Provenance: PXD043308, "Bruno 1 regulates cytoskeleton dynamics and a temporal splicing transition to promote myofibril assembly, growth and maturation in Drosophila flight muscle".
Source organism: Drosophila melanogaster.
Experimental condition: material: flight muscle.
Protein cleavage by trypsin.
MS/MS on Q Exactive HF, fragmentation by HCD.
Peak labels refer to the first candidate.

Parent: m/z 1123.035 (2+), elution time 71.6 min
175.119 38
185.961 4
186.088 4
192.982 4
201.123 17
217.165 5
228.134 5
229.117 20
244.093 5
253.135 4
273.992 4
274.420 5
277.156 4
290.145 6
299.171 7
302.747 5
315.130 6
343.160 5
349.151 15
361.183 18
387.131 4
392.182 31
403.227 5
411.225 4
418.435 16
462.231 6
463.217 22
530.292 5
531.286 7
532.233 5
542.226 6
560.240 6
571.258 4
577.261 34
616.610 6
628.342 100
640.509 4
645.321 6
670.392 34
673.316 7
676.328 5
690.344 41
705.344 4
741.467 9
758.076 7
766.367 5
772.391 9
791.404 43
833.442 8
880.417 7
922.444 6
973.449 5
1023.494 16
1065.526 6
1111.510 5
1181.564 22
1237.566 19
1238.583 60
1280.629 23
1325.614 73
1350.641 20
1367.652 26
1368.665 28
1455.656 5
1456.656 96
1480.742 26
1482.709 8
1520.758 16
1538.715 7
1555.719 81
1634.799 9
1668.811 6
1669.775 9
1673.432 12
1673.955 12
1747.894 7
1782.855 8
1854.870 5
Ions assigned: 175.119 = y1+, 290.145 = y2+, 361.183 = y3+, 531.286 = y5+, 628.342 = y6+, 791.404 = y7+, 922.444 = y8+, 1023.494 = y9+, 1181.564 = y11+, 1238.583 = y12+, 1325.614 = y13+, 1456.656 = y14+, 1555.719 = y15+, 1668.811 = y16+, 1782.855 = y17+, 1065.526 = y20++, 229.117 = b2+, 392.182 = b3+, 463.217 = b4+, 577.261 = b5+, 690.344 = b6+, 1538.715 = y15-NH3+, 560.240 = b5-NH3+, 673.316 = b6-NH3+, 772.391 = b7-NH3+, 201.123 = a2+, 186.088 = int AN, 228.134 = int NI, 277.156 = int LY, 349.151 = int YAN, 462.231 = int LYAN
Plausible peptides:
1) DLYANIVMSGGTTMYPGIADR | 99%
Theoretical neutral mass: 2244.0555 Da; Backbone bonds with an ion: 18 of 20; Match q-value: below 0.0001; Measured neutral mass: 2244.055 Da; Order taken from the database: G11-T12, G17-I18
Probable co-eluting peptide: AINEALNGLLIDEEDYQGLR [z=2] - 299.171 = b3+, 880.417 = y7+, 1237.566 = y10+, 1520.758 = y13+, 1634.799 = y14+, 1747.894 = y15+